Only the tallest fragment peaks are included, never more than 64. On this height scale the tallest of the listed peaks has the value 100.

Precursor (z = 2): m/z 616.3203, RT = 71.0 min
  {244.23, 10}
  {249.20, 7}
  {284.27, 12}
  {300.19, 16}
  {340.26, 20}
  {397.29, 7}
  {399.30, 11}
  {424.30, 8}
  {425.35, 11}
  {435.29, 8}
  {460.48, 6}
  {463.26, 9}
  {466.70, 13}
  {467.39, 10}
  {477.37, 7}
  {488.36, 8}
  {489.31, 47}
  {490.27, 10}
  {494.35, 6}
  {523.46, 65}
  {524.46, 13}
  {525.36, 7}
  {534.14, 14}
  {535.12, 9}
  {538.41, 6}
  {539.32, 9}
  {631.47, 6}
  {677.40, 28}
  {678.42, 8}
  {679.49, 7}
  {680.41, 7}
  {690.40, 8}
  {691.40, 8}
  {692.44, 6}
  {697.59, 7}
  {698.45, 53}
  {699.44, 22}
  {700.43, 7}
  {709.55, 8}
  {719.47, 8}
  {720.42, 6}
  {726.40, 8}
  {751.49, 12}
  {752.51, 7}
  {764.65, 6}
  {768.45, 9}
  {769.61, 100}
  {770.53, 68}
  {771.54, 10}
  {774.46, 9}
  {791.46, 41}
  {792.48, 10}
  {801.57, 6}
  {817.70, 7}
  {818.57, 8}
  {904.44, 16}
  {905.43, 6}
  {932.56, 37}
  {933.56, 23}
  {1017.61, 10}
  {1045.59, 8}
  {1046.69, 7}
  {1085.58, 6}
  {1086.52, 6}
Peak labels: y(2) at 284.27 | y(3) at 399.30 | y(6) at 698.45 | y(7) at 769.61 | y(8) at 932.56 | y(9) at 1045.59 | y(9)++ at 523.46 | b(3) at 300.19 | b(4) at 463.26 | b(7) at 720.42 | b(10) at 1085.58 | y(4)-H2O at 494.35 | y(7)-H2O at 751.49 | a(4) at 435.29 | y(6) isotope at 699.44 | y(8) isotope at 933.56
Putative IDs:
1. GELYASVIDHK (confidence 0.70)
2. GEIYASVIDHK (confidence 0.30)
Mass alone cannot separate the I and L versions.
Measured neutral mass: 1230.626 Da

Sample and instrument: Conditions of this sample: organism: Bdellovibrio bacteriovorus; material: cells; extract: sucrose gradient top fraction (soluble cytosolic proteins); method: LTQ Orbitrap Velos, CID, 120 min stepped gradient. Proteolysis was carried out with trypsin. Note that fragmentation was by CID. Low-resolution MS/MS; allow 0.5 m/z on fragment masses.